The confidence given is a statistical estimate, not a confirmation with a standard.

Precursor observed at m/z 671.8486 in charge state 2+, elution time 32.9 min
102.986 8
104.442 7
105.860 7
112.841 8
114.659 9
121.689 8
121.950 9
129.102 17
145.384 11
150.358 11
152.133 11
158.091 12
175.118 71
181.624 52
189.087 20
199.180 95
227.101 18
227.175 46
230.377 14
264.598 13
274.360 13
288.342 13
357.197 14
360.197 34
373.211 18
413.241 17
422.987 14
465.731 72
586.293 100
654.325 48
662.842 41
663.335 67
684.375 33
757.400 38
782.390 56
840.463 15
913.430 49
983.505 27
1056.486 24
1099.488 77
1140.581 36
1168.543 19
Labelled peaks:
- 175.118: y1 +R
- 360.197: y3 +NA
- 586.293: y5 +PE
- 465.731: y8²⁺ +MGR
- 227.175: b2 +LL
- 413.241: b4 +GE
- 757.400: b7 +MGR
- 158.091: y1-NH3
- 782.390: y7-NH3
- 913.430: y8-NH3
- 1099.488: y10-NH3
- 199.180: a2
- 662.842: precursor-H2O²⁺
- 663.335: precursor-NH3²⁺
- 227.101: int(PE)
Rank 1: LLGEMGRPENAR
Reliability: probable, 90%
Chemical formula: C55H95N19O18S
Mass error: +0.2 ppm
Explained intensity: 62%
Cleavages seen: 5 of 11
Neutral mass: 1341.683 Da
Residues whose order the peaks leave open: G3-E4, M5-R7, P8-E9, N10-A11

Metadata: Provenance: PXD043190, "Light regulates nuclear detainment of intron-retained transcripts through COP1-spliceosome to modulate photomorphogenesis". organism=Arabidopsis thaliana. Experimental condition: genotype: DCS3 overexpression (HA tag); treatment: immunoprecipitation bait DCS3 (HA tag). The digesting enzyme was trypsin. The peptide ions were fragmented by HCD; the mass spectrometer was Orbitrap Fusion.